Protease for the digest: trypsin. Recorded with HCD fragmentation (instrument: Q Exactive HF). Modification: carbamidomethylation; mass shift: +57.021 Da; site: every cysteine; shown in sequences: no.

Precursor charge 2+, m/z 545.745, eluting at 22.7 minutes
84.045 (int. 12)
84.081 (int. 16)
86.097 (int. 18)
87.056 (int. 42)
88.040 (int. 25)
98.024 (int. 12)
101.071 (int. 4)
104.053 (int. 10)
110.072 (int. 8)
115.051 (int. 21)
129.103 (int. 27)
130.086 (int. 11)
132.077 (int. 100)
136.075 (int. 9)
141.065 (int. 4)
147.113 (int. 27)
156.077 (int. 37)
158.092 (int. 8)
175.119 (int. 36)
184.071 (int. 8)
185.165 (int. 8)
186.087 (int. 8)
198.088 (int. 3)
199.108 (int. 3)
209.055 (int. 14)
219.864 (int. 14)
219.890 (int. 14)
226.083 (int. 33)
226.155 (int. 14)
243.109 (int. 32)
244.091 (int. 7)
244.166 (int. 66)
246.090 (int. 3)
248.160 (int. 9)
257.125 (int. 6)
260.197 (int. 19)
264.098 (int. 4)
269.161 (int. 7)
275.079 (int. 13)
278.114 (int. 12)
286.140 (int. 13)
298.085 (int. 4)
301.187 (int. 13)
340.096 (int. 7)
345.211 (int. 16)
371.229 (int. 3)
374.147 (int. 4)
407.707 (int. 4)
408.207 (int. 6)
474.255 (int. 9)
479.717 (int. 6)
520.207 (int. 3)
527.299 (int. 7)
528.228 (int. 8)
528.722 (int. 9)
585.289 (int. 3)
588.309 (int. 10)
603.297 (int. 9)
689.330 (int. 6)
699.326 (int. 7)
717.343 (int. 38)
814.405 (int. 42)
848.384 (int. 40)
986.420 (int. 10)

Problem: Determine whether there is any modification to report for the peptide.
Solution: No, there is none to report.

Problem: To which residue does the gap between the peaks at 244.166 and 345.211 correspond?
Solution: gap=101.045; residue=threonine (T); residue mass=101.048

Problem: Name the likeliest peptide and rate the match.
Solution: NQMNEETPK
Estimated probability: 99%

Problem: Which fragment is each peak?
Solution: 84.045 is imm(E-H2O) | 84.081 is imm(K-NH3) | 87.056 is a1 | 101.071 is imm(Q) | 104.053 is imm(M) | 129.103 is y1-H2O | 130.086 is y1-NH3 | 147.113 is y1 | 226.083 is b2-NH3 | 226.155 is y2-H2O | 243.109 is b2 | 244.166 is y2 | 345.211 is y3 | 374.147 is b3 | 474.255 is y4 | 479.717 is y8-H2O++ | 585.289 is y5-H2O | 603.297 is y5 | 699.326 is y6-H2O | 717.343 is y6 | 848.384 is y7

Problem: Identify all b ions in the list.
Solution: b2 and b3.

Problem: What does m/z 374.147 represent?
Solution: m/z 374.147 is labelled b3, which refers to the first 3 residues (NQM), charge 1+.